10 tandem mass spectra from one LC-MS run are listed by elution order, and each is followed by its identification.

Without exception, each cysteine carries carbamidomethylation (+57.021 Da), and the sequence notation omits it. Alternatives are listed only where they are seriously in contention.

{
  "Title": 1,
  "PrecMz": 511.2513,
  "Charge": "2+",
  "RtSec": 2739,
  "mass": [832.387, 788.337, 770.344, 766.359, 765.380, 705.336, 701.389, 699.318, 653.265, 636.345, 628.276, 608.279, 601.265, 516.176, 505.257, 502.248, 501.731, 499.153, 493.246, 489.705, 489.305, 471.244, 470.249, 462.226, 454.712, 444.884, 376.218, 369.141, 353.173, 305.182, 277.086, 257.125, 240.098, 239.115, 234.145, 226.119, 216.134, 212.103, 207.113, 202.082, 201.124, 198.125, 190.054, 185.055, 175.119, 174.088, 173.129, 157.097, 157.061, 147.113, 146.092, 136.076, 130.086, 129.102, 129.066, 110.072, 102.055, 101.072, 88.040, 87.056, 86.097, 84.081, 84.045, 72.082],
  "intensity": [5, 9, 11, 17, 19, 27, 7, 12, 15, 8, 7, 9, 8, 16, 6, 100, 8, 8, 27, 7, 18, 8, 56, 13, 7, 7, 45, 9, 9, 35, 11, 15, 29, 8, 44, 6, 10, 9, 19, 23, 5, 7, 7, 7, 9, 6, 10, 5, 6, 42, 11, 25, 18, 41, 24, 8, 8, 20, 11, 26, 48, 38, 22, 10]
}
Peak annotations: {"y1 +K": 147.113, "y2 +S": 234.145, "y3 +A": 305.182, "y4 +A": 376.218, "y5 +I": 489.305, "y6 +M(ox)": 636.345, "y7 +E": 765.380, "b2 +QQ": 257.125, "y1-H2O": 129.102, "y1-NH3": 130.086, "y2-H2O": 216.134, "y7-CH4SO": 701.389, "b2-H2O": 239.115, "b2-NH3": 240.098, "b3-NH3": 369.141, "b4-NH3": 516.176, "b5-H2O": 628.276, "b6-H2O": 699.318, "b7-H2O": 770.344, "a1": 101.072, "parent-H2O++": 502.248, "int EM(ox)": 277.086, "E-H2O immonium": 84.045, "K-NH3 immonium": 84.081, "L/I immonium": 86.097, "E immonium": 102.055}
ID: QQEM(ox)IAASK
Probability correct: 0.99
Monoisotopic mass: 1020.4910 Da
Protein: ATP-dependent RNA helicase ROK1 (ROK1, P45818)
Precursor neutral mass: 1020.488 Da
Order taken from the database: none

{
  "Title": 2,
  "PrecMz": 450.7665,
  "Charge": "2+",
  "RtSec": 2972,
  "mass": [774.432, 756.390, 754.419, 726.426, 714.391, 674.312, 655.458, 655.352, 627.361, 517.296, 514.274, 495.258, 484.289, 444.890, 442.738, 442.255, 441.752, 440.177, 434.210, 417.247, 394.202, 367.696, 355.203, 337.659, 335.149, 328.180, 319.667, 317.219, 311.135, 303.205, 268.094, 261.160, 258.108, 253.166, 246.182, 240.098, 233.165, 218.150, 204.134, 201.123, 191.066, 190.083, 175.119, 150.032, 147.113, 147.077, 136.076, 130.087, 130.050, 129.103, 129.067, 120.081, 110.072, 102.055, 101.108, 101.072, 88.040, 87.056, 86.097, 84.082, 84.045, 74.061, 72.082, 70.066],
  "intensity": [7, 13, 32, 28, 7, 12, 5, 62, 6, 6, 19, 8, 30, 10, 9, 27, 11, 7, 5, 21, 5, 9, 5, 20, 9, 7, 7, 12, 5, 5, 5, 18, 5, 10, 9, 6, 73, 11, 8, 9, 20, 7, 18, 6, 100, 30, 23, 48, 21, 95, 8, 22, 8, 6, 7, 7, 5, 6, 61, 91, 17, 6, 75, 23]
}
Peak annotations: {"y1 +K": 147.113, "y2 +V": 246.182, "y3 +G": 303.205, "y4 +N": 417.247, "b4": 484.289, "b6 +NG": 655.352, "b6++": 328.180, "b7 +V": 754.419, "y1-H2O": 129.103, "y1-NH3": 130.087, "b2-NH3": 253.166, "b6-NH3++": 319.667, "a6": 627.361, "a7": 726.426, "parent-NH3++": 442.255, "V immonium": 72.082, "K-NH3 immonium": 84.082, "L/I immonium": 86.097, "N immonium": 87.056, "D immonium": 88.040, "K immonium": 101.108}
ID: LRVDNGVK
Probability correct: 0.95
Monoisotopic mass: 899.5189 Da
Protein: Eukaryotic translation initiation factor 2A (YGR054W, P53235)
Precursor neutral mass: 899.518 Da
Order taken from the database: L1-D4

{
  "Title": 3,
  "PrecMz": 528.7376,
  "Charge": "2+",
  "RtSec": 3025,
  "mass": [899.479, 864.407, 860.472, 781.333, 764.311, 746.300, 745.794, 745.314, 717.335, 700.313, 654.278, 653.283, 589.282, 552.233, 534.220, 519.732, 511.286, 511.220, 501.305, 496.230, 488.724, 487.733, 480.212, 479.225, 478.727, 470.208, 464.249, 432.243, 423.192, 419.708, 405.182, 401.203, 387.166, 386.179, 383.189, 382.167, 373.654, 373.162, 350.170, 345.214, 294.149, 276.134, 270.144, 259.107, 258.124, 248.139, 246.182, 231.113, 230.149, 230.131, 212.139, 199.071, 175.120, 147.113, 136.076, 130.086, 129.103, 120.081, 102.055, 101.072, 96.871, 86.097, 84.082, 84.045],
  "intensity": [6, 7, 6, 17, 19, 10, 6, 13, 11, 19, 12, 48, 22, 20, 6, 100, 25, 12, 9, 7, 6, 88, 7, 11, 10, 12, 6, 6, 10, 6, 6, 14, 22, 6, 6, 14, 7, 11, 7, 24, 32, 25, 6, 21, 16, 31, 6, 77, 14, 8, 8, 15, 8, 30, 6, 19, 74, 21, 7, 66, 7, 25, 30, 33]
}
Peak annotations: {"y1 +K": 147.113, "y2 +M(ox)": 294.149, "y3 +E": 423.192, "y4 +E": 552.233, "y5 +T": 653.283, "y6 +Q": 781.333, "b2 +QF": 276.134, "y1-H2O": 129.103, "y1-NH3": 130.086, "y2-CH4SO": 230.149, "y3-H2O": 405.182, "y4-H2O": 534.220, "y5-CH4SO": 589.282, "y6-NH3": 764.311, "y6-H2O++": 382.167, "y7-CH4SO": 864.407, "b2-H2O": 258.124, "b2-NH3": 259.107, "b3-H2O": 386.179, "b3-NH3": 387.166, "b6-H2O": 745.314, "b6-NH3": 746.300, "a1": 101.072, "a2": 248.139, "parent-H2O++": 519.732, "E-H2O immonium": 84.045, "K-NH3 immonium": 84.082, "E immonium": 102.055, "F immonium": 120.081}
ID: QFQTEEM(ox)K
Probability correct: 0.99
Monoisotopic mass: 1055.4594 Da
Protein: Importin subunit beta-4 (KAP123, P40069)
Precursor neutral mass: 1055.461 Da
Order taken from the database: Q1-F2

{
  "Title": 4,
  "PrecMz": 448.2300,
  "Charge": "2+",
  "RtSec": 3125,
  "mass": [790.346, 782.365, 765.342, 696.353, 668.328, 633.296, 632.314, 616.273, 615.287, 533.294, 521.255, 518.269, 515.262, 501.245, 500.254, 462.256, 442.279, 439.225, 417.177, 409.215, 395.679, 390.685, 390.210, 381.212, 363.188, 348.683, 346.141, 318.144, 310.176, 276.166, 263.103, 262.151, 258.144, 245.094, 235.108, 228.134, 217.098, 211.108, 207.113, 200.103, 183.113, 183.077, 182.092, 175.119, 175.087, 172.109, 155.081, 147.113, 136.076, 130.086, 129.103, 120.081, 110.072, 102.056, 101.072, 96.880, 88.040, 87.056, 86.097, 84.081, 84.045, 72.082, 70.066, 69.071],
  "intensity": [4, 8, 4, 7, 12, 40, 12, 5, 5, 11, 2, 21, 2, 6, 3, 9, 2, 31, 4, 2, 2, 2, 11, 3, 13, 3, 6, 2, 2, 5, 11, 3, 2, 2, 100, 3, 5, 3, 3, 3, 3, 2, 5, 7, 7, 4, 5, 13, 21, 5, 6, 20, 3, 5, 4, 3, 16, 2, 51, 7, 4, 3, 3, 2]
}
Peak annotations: {"y1 +K": 147.113, "y2 +Y": 310.176, "y3 +A": 381.212, "y6 +SAE": 668.328, "y7 +N": 782.365, "b2 +IN": 228.134, "y1-H2O": 129.103, "y1-NH3": 130.086, "y7-NH3": 765.342, "b2-NH3": 211.108, "parent-H2O++": 439.225, "E-H2O immonium": 84.045, "K-NH3 immonium": 84.081, "L/I immonium": 86.097, "N immonium": 87.056, "E immonium": 102.056, "Y immonium": 136.076}
ID: INSAEAYK
Probability correct: 0.85
Monoisotopic mass: 894.4447 Da
Protein: Nucleolar complex protein 2 (NOC2, P39744)
Precursor neutral mass: 894.445 Da
Order taken from the database: S3-E5

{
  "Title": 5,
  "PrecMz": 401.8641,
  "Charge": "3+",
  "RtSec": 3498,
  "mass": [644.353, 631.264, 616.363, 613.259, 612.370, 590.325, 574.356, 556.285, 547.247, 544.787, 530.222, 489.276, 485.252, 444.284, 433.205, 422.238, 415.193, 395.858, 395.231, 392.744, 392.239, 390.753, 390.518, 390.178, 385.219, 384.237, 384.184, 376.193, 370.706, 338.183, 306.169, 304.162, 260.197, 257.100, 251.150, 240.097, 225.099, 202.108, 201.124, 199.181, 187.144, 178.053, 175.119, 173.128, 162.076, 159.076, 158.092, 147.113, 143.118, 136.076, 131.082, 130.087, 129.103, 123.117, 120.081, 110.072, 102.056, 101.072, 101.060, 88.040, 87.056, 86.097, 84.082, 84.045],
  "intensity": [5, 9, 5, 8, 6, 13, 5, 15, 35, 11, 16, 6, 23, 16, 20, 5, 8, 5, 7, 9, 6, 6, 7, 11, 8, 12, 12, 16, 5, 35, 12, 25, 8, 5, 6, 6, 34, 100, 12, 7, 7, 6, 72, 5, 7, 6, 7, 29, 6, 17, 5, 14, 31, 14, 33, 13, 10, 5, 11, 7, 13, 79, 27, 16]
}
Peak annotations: {"y1 +R": 175.119, "y2 +E": 304.162, "y3 +E": 433.205, "y4 +N": 547.247, "b2 +SH": 225.099, "b3 +I": 338.183, "b4 +F": 485.252, "b5 +A": 556.285, "y1-NH3": 158.092, "y3-H2O": 415.193, "y4-NH3": 530.222, "y5-NH3": 631.264, "parent-H2O+++": 395.858, "int HI": 251.150, "E-H2O immonium": 84.045, "L/I immonium": 86.097, "N immonium": 87.056, "E immonium": 102.056, "H immonium": 110.072, "F immonium": 120.081}
ID: SHIFATNEER
Probability correct: 0.99
Monoisotopic mass: 1202.5680 Da
Protein: SWI/SNF complex subunit SWI3 (SWI3, P32591)
Precursor neutral mass: 1202.570 Da
Order taken from the database: S1-H2

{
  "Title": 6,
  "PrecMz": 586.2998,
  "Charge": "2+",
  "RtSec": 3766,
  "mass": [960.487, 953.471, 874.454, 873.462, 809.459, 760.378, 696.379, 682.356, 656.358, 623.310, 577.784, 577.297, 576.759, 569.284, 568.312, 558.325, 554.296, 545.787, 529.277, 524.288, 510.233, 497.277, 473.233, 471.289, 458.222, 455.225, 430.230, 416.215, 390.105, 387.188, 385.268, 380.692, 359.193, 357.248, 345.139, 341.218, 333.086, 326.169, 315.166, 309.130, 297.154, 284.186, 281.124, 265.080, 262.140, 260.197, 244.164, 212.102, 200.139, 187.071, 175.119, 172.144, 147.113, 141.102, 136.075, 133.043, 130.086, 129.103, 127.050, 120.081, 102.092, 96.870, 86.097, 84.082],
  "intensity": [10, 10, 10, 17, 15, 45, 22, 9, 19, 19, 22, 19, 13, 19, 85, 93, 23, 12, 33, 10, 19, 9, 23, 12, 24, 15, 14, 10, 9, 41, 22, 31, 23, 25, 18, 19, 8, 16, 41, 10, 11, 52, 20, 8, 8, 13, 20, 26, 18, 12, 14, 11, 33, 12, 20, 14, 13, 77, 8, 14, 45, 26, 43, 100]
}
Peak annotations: {"y1 +R": 175.119, "y4 +SM(ox)T": 510.233, "y5 +L": 623.310, "y6 +H": 760.378, "y6++": 380.692, "y7 +L": 873.462, "y8 +S": 960.487, "y9++ +P": 529.277, "b2 +NP": 212.102, "y6-CH4SO": 696.379, "y7-CH4SO": 809.459, "y9-CH4SO++": 497.277, "b3-H2O": 281.124, "parent-CH4SO++": 554.296, "parent-H2O++": 577.297, "parent-NH3++": 577.784, "L/I immonium": 86.097}
ID: NPSLHLSM(ox)TR
Probability correct: 0.99
Monoisotopic mass: 1170.5815 Da
Protein: Nucleolar protein 4 (NOP4, P37838)
Precursor neutral mass: 1170.585 Da
Order taken from the database: S7-T9

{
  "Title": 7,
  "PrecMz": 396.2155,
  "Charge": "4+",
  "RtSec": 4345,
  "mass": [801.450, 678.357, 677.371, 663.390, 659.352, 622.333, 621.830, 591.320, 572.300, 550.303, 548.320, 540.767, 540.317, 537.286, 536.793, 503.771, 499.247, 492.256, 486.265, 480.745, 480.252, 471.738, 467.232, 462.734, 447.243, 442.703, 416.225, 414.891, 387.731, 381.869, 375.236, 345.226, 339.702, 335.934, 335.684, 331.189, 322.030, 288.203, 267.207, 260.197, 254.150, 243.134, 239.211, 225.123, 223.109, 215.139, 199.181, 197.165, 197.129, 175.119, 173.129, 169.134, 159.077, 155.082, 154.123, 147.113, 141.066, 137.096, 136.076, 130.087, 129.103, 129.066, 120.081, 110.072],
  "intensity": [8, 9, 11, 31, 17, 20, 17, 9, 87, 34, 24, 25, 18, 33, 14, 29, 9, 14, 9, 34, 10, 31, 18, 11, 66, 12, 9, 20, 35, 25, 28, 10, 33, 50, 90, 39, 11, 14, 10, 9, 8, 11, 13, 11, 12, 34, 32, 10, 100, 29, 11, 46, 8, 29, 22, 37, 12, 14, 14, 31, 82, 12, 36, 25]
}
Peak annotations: {"y1 +K": 147.113, "y2 +L": 260.197, "y8++": 503.771, "y9++ +H": 572.300, "y9+++": 381.869, "y10++ +V": 621.830, "y10+++": 414.891, "y11+++ +P": 447.243, "y11++++": 335.684, "b2 +EL": 243.134, "y1-H2O": 129.103, "y1-NH3": 130.087, "b2-H2O": 225.123, "a2": 215.139, "H immonium": 110.072, "F immonium": 120.081, "y11++++ iso1": 335.934, "y10++ iso1": 622.333}
ID: ELPVHAQRDEFLK
Probability correct: 0.99
Monoisotopic mass: 1580.8311 Da
Protein: Pre-mRNA-splicing factor ATP-dependent RNA helicase PRP43 (PRP43, P53131)
Precursor neutral mass: 1580.833 Da
Order taken from the database: E1-L2, A6-F11

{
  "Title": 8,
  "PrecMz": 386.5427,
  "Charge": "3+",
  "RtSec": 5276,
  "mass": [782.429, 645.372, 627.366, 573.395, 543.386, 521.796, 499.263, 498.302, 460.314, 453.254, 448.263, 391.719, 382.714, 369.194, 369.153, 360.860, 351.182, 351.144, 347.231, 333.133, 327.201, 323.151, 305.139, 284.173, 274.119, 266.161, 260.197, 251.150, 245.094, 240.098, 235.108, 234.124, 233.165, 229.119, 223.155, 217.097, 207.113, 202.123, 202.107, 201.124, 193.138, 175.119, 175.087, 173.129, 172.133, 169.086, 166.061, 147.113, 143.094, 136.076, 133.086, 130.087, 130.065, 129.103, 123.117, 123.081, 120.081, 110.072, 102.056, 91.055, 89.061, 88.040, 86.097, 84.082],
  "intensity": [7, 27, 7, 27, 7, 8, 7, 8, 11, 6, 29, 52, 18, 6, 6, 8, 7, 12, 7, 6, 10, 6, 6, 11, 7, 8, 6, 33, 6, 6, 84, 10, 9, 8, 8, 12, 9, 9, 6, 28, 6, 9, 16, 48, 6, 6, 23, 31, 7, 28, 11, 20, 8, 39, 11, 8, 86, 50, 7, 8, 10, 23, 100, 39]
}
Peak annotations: {"y1 +K": 147.113, "y2 +H": 284.173, "y4 +TL": 498.302, "y5 +F": 645.372, "y6 +H": 782.429, "y6++": 391.719, "y7++ +I": 448.263, "y8++ +F": 521.796, "y1-H2O": 129.103, "y1-NH3": 130.087, "y2-H2O": 266.161, "y5-H2O": 627.366, "y6-H2O++": 382.714, "b2-H2O": 245.094, "a1": 88.040, "a2": 235.108, "int IH-CO": 223.155, "int IH": 251.150, "int IHFT": 499.263, "K-NH3 immonium": 84.082, "L/I immonium": 86.097, "H immonium": 110.072, "F immonium": 120.081}
ID: DFIHFTLHK
Probability correct: 0.99
Monoisotopic mass: 1156.6029 Da
Protein: Multisubstrate pseudouridine synthase 7 (PUS7, Q08647)
Precursor neutral mass: 1156.606 Da
Order taken from the database: T6-L7

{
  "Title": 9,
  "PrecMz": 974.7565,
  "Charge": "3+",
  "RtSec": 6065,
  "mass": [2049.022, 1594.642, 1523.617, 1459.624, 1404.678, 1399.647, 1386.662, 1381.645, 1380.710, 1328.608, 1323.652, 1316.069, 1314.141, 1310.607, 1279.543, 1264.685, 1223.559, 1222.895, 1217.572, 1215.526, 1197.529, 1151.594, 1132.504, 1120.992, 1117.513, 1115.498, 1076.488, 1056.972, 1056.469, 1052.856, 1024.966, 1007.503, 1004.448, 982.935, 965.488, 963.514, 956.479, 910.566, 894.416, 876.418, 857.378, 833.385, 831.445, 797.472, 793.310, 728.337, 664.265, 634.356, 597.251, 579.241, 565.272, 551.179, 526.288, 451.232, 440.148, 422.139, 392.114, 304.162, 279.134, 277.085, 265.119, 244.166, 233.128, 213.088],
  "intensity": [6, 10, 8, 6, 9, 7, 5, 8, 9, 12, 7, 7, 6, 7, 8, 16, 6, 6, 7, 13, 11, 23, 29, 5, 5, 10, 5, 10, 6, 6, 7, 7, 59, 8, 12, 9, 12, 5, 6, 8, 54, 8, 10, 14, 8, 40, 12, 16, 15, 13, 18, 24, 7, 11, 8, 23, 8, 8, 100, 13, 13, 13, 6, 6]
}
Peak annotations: {"y2 +ER": 304.162, "y3 +F": 451.232, "y4 +N": 565.272, "y5 +Y": 728.337, "y6 +E": 857.378, "y7 +F": 1004.448, "y8 +Q": 1132.504, "y9 +M(ox)": 1279.543, "y11 +DE": 1523.617, "y12 +A": 1594.642, "y15++ +KEI": 982.935, "y16++ +F": 1056.469, "y17++ +E": 1120.992, "b3 +EYM(ox)": 440.148, "b9": 1215.526, "b10 +I": 1328.608, "b11 +A": 1399.647, "b3-H2O": 422.139, "b4-H2O": 551.179, "b5-H2O": 664.265, "b6-H2O": 793.310, "b10-H2O": 1310.607, "b11-H2O": 1381.645, "a2": 265.119, "int M(ox)E": 277.085, "int DEM(ox)": 392.114, "y16++ iso1": 1056.972}
ID: EYM(ox)ELEFKEIADEM(ox)QFEYNFER
Probability correct: 0.99
Monoisotopic mass: 2921.2412 Da
Protein: 5'-3' exoribonuclease 1 (XRN1, P22147)
Precursor neutral mass: 2921.248 Da
Order taken from the database: E1-M3, E4-L5, K8-E9, D12-E13, E21-R22

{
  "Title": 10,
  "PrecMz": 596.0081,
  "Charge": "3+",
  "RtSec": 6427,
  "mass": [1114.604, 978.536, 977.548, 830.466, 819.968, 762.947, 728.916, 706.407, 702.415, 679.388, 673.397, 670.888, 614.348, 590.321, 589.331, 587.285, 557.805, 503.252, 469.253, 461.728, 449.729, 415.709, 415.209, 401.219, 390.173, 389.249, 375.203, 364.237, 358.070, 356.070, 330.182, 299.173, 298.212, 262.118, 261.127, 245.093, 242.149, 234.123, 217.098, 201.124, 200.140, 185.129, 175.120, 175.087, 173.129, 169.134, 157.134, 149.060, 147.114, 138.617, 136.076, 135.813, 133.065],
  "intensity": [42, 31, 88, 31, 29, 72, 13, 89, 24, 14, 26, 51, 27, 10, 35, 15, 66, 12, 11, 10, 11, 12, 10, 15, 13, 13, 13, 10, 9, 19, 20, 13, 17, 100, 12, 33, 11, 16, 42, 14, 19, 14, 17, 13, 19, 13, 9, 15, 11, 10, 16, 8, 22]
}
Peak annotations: {"y1 +R": 175.120, "y3 +TL": 389.249, "y5 +AE": 589.331, "y6 +I": 702.415, "y7 +Q": 830.466, "y8 +F": 977.548, "y9 +H": 1114.604, "y9++": 557.805, "y10++ +L": 614.348, "y11++ +L": 670.888, "y12++ +A": 706.407, "y13++ +I": 762.947, "y14++ +N": 819.968, "b2 +FN": 262.118, "b3 +I": 375.203, "b2-NH3": 245.093, "a2": 234.123, "parent-NH3+++": 590.321, "int IA-CO": 157.134, "int IA": 185.129, "int QI": 242.149, "int IAL": 298.212, "int NIA": 299.173, "int LLH": 364.237}
ID: FNIALLHFQIAETLR
Probability correct: 0.99
Monoisotopic mass: 1784.9937 Da
Protein: RNA polymerase-associated protein CTR9 (CTR9, P89105)
Precursor neutral mass: 1785.002 Da
Order taken from the database: A11-E12, T13-L14

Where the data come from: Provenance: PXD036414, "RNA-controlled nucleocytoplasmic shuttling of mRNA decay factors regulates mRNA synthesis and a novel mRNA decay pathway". The sample originates from Saccharomyces cerevisiae. The study asks how nucleocytoplasmic shuttling of the yeast mRNA decay factor Xrn1, imported by the karyopherin Kap120 through two nuclear localization sequences, controls mRNA synthesis and decay. Proteomics runs profile the interactome of FLAG-tagged Xrn1 purified from yeast. Conditions of this sample: treatment: anti-FLAG pull-down (bait Xrn1-FLAG); extract: SDS-PAGE in-gel tryptic digest. The peptides come from proteins digested with trypsin. The fragmentation method was HCD, and the measurements were made on Q Exactive.